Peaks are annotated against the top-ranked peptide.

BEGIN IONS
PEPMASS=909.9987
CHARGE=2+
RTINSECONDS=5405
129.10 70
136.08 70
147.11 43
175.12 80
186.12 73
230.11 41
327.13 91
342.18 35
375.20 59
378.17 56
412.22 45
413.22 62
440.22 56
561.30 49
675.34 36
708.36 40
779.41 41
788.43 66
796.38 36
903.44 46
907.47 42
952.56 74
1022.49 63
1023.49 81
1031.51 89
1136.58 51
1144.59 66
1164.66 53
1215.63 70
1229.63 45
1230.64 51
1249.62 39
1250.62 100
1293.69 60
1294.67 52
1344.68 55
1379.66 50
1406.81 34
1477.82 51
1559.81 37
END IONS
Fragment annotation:
mz,ion
129.10,y1-H2O
147.11,y1
186.12,a2
342.18,b3
413.22,b4
1164.66,y10
1229.63,b11-H2O
1230.64,b11-H2O isotope
1293.69,y11
1477.82,y13
1559.81,b14
Candidate sequences:
1. NVQALEIELQSQLALK + a sodium ion in place of a proton (+21.982 Da) (site open), 0.40
Neutral mass: 1817.983 Da

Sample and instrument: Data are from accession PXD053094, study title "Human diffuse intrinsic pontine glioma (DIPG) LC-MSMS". Sample species: Homo sapiens. Sample details: material: anti-Flag immunoprecipitate from whole-cell lysate; extract: Flag affinity pull-down, SDS-PAGE gel bands. Digested with trypsin. Fragment spectra were generated by HCD and measured on Q Exactive HF.